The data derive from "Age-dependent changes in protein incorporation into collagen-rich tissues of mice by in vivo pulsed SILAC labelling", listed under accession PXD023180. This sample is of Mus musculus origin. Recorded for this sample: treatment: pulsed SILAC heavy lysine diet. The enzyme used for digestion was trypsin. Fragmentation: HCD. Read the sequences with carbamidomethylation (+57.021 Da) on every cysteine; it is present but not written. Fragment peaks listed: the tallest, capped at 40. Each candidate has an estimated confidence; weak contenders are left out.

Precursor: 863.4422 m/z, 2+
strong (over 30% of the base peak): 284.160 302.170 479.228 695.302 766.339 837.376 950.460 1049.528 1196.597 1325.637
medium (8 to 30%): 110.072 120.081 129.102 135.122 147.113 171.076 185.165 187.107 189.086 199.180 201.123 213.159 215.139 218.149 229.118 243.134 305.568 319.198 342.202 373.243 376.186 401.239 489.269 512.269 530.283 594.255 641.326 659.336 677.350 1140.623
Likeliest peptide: STLVEFVIAATDCTAK
Confidence in the match: 0.99
Close rivals: -
Modifications: only the fixed ones
Explained intensity: 91%
Bond coverage: 14 of 15
Protein: Alpha-2-HS-glycoprotein (Ahsg, P29699)
Residues: 196-211
Measured neutral mass: 1724.870 Da
Termini: one end was not made by the enzyme
Fragment ions:
| m/z | ion |
|---|---|
| 120.081 | imm F |
| 129.102 | y1-H2O |
| 147.113 | y1 |
| 171.076 | b2-H2O |
| 185.165 | internal LV-CO |
| 189.086 | b2 |
| 201.123 | y2-NH3 |
| 213.159 | internal LV |
| 215.139 | internal TL |
| 218.149 | y2 |
| 229.118 | internal VE |
| 284.160 | b3-H2O |
| 302.170 | b3 |
| 319.198 | y3 |
| 342.202 | internal LVE |
| 373.243 | a4 |
| 376.186 | internal VEF |
| 401.239 | b4 |
| 479.228 | y4 |
| 489.269 | internal LVEF |
| 512.269 | b5-H2O |
| 530.283 | b5 |
| 594.255 | y5 |
| 659.336 | b6-H2O |
| 677.350 | b6 |
| 695.302 | y6 |
| 766.339 | y7 |
| 837.376 | y8 |
| 950.460 | y9 |
| 1049.528 | y10 |
| 1196.597 | y11 |
| 1325.637 | y12 |